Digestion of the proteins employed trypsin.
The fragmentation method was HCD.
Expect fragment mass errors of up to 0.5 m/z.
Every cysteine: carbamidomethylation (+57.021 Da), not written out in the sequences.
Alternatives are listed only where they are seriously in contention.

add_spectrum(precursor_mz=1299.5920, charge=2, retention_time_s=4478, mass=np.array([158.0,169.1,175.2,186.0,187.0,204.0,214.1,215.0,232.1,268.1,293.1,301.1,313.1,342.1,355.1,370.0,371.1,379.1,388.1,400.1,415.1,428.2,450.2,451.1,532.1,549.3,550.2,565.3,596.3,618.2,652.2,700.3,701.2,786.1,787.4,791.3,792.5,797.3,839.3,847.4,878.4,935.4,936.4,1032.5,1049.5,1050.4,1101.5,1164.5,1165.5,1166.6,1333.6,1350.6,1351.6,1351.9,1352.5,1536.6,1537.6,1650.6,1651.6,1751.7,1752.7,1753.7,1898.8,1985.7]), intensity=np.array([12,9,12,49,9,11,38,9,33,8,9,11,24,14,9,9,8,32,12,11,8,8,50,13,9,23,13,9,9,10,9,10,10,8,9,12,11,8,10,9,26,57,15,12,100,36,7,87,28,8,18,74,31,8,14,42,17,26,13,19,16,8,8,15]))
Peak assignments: y1 at 175.2, y2 at 232.1, y3 at 379.1, y4 at 450.2, y5 at 549.3, y7 at 791.3, y8 at 878.4, y9 at 935.4, y10 at 1049.5, y11 at 1164.5, y12 at 1350.6, y13 at 1536.6, y14 at 1650.6, y15 at 1751.7, y16 at 1898.8, y17 at 1985.7, b2 at 214.1, b3 at 313.1, b4 at 428.2, b7 at 700.3, b8 at 847.4, y1-NH3 at 158.0, y5-NH3 at 532.1, y10-NH3 at 1032.5, b6-NH3 at 596.3, a2 at 186.0, a4 at 400.1, y4 isotope at 451.1, y9 isotope at 936.4, y10 isotope at 1050.4, y11 isotope at 1165.5, y12 isotope at 1351.6, y13 isotope at 1537.6, y14 isotope at 1651.6, y15 isotope at 1752.7
Best hit: NVVDGQSFTNWWDNGSNQVAFGR (0.99)
Calculated mass: 2597.1684 Da
Mass error: +0.4 ppm
Matched intensity: 77%
Bonds covered: 19 of 22
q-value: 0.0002
Order not fixed by the main ion series: N1-V2, G5-Q6, N17-Q18